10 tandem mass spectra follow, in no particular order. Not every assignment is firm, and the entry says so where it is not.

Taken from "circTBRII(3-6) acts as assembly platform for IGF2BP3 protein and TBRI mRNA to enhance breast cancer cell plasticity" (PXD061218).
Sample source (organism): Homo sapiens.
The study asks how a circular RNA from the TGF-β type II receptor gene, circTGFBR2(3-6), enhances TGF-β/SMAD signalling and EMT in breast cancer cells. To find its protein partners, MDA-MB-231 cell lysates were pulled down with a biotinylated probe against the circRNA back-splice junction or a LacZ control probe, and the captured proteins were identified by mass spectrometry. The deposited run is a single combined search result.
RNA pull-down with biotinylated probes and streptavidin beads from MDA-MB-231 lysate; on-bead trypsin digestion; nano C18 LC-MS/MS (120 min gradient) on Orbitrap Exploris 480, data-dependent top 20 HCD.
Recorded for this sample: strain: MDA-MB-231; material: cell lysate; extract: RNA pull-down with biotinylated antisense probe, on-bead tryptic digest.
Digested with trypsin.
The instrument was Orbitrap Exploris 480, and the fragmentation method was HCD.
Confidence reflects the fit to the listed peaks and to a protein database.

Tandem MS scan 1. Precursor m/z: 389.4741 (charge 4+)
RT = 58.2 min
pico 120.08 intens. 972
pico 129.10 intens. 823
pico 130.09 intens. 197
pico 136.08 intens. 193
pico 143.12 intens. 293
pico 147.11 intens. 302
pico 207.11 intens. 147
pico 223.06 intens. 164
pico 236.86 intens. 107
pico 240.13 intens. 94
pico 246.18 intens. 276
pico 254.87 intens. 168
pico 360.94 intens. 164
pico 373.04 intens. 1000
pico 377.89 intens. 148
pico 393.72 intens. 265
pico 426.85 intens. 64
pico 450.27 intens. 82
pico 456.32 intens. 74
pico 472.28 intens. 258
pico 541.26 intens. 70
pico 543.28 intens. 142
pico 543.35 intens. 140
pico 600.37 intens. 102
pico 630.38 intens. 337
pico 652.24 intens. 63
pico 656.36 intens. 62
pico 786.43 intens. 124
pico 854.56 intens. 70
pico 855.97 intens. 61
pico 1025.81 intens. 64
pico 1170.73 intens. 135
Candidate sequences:
  AVKDELLGEKPEVK 99%
Formula: C69H119N17O23 | Cleavages seen: 7 of 13 | Order not fixed by the main ion series: A1-E5, G8-E9, P11-E12
Fragment matches: 147.11 y1+; 246.18 y2+; 472.28 y4+; 600.37 y5+; 786.43 y7+; 393.72 y7++; 450.27 y8++; 543.28 b5+; 656.36 b6+; 129.10 y1-H2O+; 130.09 y1-NH3+; 143.12 a2+

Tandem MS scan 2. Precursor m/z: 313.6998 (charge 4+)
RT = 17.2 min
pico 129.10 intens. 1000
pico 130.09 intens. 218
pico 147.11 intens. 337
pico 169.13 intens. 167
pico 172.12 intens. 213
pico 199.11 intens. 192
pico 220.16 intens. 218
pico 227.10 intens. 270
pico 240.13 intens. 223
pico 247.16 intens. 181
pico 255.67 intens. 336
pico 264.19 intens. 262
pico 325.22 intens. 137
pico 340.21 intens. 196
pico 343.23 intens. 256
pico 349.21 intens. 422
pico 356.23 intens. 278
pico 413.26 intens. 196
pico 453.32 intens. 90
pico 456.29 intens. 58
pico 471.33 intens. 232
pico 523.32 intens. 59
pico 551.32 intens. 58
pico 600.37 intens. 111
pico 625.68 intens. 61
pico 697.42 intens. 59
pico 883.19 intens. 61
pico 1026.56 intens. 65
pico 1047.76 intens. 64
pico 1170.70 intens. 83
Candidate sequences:
  KKQVAPEKPVK 99%
Formula: C57H102N16O15 | Cleavages seen: 6 of 10 | Order not fixed by the main ion series: Q3-A5, P9-V10
Fragment matches: 147.11 y1+; 343.23 y3+; 172.12 y3++; 471.33 y4+; 600.37 y5+; 697.42 y6+; 349.21 y6++; 129.10 b2++; 130.09 y1-NH3+; 325.22 y3-H2O+; 453.32 y4-H2O+; 340.21 y6-H2O++; 199.11 int. PE-CO; 227.10 int. PE; 356.23 int. KQV; 551.32 int. PEKPV

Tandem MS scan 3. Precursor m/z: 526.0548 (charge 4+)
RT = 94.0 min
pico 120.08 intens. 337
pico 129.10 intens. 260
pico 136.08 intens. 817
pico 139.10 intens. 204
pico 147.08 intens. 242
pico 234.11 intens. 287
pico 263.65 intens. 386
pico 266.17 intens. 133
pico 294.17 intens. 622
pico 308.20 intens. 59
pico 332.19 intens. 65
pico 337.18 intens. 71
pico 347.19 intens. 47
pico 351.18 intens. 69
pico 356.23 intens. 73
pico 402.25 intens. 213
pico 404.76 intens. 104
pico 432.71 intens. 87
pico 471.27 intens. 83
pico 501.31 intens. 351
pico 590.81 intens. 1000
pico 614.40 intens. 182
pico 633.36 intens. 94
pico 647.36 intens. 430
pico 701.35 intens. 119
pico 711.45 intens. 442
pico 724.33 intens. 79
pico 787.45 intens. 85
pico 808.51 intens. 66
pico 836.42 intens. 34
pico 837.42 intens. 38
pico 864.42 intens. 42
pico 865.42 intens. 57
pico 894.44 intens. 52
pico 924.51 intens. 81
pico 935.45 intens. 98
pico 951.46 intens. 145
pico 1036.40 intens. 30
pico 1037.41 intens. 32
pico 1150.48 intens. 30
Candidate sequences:
  RFVLVGDHQQLPPLVLNR 99%
Formula: C96H157N29O24 | Cleavages seen: 8 of 17 | Order not fixed by the main ion series: R1-D7, L16-R18
Fragment matches: 402.25 y3+; 501.31 y4+; 614.40 y5+; 711.45 y6+; 356.23 y6++; 808.51 y7+; 404.76 y7++; 787.45 b7+; 924.51 b8+; 590.81 b10++; 647.36 b11++; 308.20 int. LPP; 120.08 imm. F

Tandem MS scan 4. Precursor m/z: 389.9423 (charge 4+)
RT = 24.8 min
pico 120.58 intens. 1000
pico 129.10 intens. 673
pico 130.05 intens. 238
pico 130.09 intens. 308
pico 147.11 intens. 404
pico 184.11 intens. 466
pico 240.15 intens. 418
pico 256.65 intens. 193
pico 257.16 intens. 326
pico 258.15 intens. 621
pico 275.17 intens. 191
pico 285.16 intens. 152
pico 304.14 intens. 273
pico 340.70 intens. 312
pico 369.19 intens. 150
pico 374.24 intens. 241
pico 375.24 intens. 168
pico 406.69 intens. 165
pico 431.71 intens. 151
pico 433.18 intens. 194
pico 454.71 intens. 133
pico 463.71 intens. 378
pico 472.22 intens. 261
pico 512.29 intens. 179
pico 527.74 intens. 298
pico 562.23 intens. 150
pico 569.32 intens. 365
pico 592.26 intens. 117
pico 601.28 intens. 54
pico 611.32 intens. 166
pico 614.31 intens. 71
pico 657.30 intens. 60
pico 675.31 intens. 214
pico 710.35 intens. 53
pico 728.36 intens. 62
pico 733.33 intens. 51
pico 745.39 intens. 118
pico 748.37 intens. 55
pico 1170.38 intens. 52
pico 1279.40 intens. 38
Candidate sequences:
  RM(+15.99)EELHNQEVQK 99%
Formula: C63H105N21O23S | Cleavages seen: 10 of 11 | Order not fixed by the main ion series: R1-M2
Fragment matches: 147.11 y1+; 275.17 y2+; 374.24 y3+; 745.39 y6+; 304.14 b2+; 433.18 b3+; 562.23 b4+; 675.31 b5+; 406.69 b6++; 463.71 b7++; 527.74 b8++; 592.26 b9++; 129.10 y1-H2O+; 130.09 y1-NH3+; 257.16 y2-H2O+; 258.15 y2-NH3+; 614.31 y5-NH3+; 728.36 y6-NH3+; 240.15 b2-CH4SO+; 369.19 b3-CH4SO+; 611.32 b5-CH4SO+; 657.30 b5-H2O+; 748.37 b6-CH4SO+; 454.71 b7-H2O++

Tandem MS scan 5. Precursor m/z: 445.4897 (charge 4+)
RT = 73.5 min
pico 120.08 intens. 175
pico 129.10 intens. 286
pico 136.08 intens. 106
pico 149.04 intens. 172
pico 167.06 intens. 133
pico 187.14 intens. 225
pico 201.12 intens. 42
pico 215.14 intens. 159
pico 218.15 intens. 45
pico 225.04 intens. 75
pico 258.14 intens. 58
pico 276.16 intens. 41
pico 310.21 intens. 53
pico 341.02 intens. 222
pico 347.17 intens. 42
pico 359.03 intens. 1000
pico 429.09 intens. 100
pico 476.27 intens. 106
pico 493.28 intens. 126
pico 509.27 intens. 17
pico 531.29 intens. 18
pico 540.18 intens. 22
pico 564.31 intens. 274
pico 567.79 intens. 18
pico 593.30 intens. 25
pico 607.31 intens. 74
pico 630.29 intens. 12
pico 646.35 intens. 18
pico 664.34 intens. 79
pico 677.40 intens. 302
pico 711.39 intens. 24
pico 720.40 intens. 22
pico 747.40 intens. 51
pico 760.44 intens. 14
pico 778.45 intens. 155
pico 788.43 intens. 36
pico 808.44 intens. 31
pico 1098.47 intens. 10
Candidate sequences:
  FKEQLTPSQIMSLEK 90%
Formula: C79H131N19O25S | Cleavages seen: 6 of 14 | Order not fixed by the main ion series: F1-L5, P7-Q9, S12-L13, E14-K15
Fragment matches: 276.16 y2+; 476.27 y4+; 607.31 y5+; 720.40 y6+; 646.35 b5+; 747.40 b6+; 129.10 y1-H2O+; 258.14 y2-H2O+; 120.08 imm. F

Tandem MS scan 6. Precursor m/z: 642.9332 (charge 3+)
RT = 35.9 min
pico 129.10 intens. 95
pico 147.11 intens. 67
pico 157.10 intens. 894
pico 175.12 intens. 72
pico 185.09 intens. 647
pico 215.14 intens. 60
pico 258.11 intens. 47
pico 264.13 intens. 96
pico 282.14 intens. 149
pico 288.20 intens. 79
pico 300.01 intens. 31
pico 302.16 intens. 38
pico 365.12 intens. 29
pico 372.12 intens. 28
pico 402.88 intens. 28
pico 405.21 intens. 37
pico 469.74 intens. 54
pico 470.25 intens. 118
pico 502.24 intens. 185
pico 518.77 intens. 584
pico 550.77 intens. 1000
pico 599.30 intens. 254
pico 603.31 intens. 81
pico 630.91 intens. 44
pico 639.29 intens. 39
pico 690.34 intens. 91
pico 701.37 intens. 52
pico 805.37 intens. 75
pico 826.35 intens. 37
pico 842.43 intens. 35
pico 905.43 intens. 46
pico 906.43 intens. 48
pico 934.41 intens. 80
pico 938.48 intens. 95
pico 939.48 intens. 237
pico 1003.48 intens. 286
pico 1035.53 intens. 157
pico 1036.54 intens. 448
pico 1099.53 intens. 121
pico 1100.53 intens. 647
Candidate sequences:
  QEPTSESSM(+15.99)EDSPTTER 90%
Formula: C74H119N21O37S | Cleavages seen: 7 of 16 | Order not fixed by the main ion series: Q1-E2, P3-M9, P13-T14, T15-E16
Fragment matches: 175.12 y1+; 405.21 y3+; 603.31 y5+; 302.16 y5++; 690.34 y6+; 805.37 y7+; 934.41 y8+; 258.11 b2+; 826.35 y15-H2O++

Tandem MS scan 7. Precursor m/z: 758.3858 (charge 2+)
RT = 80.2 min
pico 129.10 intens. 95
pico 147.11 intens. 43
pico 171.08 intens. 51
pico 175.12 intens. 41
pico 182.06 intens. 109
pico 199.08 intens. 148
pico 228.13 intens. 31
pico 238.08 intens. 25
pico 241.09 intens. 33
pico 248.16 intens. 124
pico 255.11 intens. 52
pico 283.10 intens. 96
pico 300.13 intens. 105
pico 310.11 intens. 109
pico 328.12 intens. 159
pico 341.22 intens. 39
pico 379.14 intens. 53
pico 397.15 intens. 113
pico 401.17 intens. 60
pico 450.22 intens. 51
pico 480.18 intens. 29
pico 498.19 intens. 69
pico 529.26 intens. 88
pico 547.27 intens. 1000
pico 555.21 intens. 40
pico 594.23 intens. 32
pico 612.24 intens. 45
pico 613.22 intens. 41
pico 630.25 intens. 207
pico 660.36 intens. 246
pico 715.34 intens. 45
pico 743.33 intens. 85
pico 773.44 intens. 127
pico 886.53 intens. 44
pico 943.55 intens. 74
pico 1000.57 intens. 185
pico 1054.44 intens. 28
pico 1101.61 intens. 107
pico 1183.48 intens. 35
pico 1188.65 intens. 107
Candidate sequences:
  DHFTEILNGASRR 90%
Formula: C64H102N22O21 | Cleavages seen: 4 of 12 | Order not fixed by the main ion series: D1-E5, N8-R12
Fragment matches: 175.12 y1+; 660.36 y6+; 773.44 y7+; 886.53 y8+; 630.25 b5+; 743.33 b6+; 612.24 b5-H2O+; 715.34 a6+

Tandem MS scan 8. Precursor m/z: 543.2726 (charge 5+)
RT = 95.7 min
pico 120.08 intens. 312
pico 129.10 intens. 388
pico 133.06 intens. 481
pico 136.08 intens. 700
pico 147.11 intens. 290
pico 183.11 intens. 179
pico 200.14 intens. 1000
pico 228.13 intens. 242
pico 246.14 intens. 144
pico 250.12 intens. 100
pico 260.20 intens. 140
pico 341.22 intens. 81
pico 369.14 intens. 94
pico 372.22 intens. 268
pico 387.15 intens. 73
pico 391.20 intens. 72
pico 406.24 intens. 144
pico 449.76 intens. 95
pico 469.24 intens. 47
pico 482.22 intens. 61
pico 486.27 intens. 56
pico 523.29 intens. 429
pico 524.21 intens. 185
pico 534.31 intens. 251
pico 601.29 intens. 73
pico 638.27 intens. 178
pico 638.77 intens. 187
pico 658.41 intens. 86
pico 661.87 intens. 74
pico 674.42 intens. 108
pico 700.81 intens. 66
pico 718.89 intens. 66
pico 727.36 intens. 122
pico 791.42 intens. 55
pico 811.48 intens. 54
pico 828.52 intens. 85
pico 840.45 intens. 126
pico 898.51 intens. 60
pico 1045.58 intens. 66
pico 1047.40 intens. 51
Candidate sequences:
  EENKSDM(+15.99)NTVLNYIFSHAQVTKK 60%
Fragment matches: 147.11 y1+; 674.42 y6+; 811.48 y7+; 406.24 y7++; 898.51 y8+; 449.76 y8++; 1045.58 y9+; 523.29 y9++; 129.10 y1-H2O+; 1047.40 b9-H2O+; 524.21 b9-H2O++; 391.20 int. LNY; 120.08 imm. F; 136.08 imm. Y

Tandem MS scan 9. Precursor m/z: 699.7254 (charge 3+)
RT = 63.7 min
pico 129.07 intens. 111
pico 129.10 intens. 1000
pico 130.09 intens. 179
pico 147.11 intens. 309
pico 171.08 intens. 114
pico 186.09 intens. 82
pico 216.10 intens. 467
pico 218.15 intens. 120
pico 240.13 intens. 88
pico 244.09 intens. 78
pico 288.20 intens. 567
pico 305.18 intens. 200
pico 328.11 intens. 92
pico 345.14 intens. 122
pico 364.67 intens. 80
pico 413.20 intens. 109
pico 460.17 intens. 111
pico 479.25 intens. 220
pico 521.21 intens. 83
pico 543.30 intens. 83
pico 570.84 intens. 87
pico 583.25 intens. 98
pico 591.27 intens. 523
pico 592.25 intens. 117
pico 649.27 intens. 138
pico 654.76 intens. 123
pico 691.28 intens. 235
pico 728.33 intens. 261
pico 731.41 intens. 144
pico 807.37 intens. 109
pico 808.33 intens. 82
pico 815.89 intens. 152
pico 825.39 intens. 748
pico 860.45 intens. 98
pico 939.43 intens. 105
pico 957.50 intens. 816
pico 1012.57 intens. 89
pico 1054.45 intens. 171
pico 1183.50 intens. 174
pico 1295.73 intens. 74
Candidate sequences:
  KEESLKSPLKPESQLDLR 90%
Formula: C91H157N25O31 | Cleavages seen: 6 of 17 | Order not fixed by the main ion series: K1-S7, P8-L9, S13-D16, L17-R18
Fragment matches: 288.20 y2+; 731.41 y6+; 860.45 y7+; 957.50 y8+; 479.25 y8++; 543.30 y9++; 1295.73 y11+; 1012.57 b9+; 570.84 b10++; 240.13 b2-H2O+; 345.14 int. ESQ

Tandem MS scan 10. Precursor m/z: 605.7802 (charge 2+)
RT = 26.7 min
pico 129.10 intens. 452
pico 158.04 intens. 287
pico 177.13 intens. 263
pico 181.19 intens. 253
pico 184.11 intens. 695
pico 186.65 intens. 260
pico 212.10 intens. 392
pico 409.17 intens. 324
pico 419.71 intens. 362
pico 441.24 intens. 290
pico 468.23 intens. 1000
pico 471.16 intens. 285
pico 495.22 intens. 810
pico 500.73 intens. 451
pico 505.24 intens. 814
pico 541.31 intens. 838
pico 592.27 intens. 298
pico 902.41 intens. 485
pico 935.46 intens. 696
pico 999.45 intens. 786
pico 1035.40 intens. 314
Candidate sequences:
  NPPPNADPNM(+15.99)K 90%
Formula: C50H79N15O18S | Cleavages seen: 3 of 10 | Order not fixed by the main ion series: N1-P2, P4-D7, P8-K11
Fragment matches: 505.24 y4+; 902.41 y8+; 999.45 y9+; 212.10 b2+; 129.10 y1-H2O+; 441.24 y4-CH4SO+; 935.46 y9-CH4SO+; 184.11 a2+; 495.22 int. PPNAD; 592.27 int. PPPNAD